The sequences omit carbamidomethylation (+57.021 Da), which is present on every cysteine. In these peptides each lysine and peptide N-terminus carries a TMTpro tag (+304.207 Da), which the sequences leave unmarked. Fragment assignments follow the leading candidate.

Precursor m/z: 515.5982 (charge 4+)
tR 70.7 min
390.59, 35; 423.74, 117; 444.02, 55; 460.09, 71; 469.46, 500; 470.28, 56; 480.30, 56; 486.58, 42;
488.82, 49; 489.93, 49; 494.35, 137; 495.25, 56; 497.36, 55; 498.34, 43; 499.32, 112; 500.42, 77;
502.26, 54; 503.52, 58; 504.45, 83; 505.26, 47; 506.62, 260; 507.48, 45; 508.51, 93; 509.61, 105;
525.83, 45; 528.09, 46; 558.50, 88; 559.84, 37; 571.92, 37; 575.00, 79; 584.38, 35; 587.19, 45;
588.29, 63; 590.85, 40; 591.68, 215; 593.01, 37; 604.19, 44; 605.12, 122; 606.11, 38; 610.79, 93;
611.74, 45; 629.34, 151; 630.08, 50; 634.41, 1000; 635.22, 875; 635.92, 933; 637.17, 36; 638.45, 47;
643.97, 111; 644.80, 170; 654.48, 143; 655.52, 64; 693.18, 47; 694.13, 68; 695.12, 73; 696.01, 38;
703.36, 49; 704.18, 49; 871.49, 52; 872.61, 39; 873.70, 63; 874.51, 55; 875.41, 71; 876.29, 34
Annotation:
654.48	y6+
558.50	b7+++
591.68	b8+++ +V
629.34	b9+++ +I
655.52	y6+ 13C
Matches:
1. KKVHPAVVIR (confidence 80%)
2. anything else (confidence 20%)
Observed mass: 2058.364 Da

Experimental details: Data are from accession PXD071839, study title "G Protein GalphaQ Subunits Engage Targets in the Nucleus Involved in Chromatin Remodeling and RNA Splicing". Sample origin: Homo sapiens. Conditions of this sample: strain: HEK293A; material: cells; extract: streptavidin pulldown of biotinylated proteins; multiplexed conditions: Galphaq(Q209L)-TurboID, Galphaq(wild type)-TurboID, TurboID-CaaX control. Digestion of the proteins employed trypsin. Acquisition: CID on Orbitrap Fusion. Fragment tolerance: 0.5 m/z.